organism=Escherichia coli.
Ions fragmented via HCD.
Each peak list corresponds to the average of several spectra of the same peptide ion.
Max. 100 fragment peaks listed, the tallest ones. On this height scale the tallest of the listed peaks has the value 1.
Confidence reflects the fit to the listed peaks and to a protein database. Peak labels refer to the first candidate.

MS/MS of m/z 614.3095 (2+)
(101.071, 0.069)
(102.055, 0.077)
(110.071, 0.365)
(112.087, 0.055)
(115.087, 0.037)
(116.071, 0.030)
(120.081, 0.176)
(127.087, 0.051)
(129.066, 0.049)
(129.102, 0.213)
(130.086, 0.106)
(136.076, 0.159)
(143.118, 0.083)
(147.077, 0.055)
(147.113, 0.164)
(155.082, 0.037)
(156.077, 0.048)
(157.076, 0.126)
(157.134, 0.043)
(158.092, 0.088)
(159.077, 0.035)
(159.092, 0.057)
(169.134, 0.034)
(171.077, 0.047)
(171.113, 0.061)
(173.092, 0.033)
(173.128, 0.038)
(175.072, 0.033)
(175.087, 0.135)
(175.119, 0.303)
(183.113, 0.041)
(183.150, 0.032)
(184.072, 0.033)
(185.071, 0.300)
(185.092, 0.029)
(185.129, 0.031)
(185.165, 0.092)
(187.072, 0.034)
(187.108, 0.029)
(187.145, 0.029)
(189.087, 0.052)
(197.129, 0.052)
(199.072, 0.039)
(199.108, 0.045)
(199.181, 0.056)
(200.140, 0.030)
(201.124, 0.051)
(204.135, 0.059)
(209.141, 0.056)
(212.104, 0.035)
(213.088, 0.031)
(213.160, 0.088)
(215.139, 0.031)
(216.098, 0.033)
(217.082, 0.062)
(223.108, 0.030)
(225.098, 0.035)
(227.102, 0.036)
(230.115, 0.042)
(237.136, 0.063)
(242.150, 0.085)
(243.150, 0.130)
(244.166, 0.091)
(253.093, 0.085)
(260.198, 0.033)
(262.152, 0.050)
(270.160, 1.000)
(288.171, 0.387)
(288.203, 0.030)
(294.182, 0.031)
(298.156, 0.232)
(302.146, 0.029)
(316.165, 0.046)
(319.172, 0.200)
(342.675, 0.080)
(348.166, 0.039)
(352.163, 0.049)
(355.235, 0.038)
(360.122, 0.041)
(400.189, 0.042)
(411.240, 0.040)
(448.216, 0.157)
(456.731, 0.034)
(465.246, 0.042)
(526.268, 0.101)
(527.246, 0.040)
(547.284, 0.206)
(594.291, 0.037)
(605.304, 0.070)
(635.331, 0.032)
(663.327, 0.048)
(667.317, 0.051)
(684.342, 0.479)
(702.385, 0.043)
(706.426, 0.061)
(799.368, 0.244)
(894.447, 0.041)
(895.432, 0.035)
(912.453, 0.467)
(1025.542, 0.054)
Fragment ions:
m/z 175.119: y1
m/z 262.152: y2
m/z 319.172: y3
m/z 448.216: y4
m/z 547.284: y5
m/z 684.342: y6
m/z 342.675: y6++
m/z 799.368: y7
m/z 400.189: y7++
m/z 912.453: y8
m/z 456.731: y8++
m/z 1025.542: y9
m/z 316.165: b2
m/z 158.092: y1-NH3
m/z 302.146: y3-NH3
m/z 667.317: y6-NH3
m/z 894.447: y8-H2O
m/z 895.432: y8-NH3
m/z 298.156: b2-H2O
m/z 411.240: b3-H2O
m/z 526.268: b4-H2O
m/z 663.327: b5-H2O
m/z 175.087: a1
m/z 288.171: a2
m/z 605.304: parent-H2O++
m/z 159.077: int(EG-CO)
m/z 187.072: int(EG)
m/z 209.141: int(HV-CO)
m/z 225.098: int(DH-CO)
m/z 237.136: int(HV)
m/z 253.093: int(DH)
m/z 352.163: int(DHV)
m/z 465.246: int(LDHV)
m/z 102.055: immonium E
m/z 110.071: immonium H
m/z 112.087: immonium R-NH3
m/z 159.092: immonium W
Candidates:
- W(+15.99)ILDHVEGSR, 0.99
Mods: oxidation on W1
Monoisotopic mass: 1226.6044 Da
Explained intensity: 49%
Source protein: Glycerol kinase (glpK, P0A6F3)
Position in protein: 144-153
Protein's organism: Escherichia coli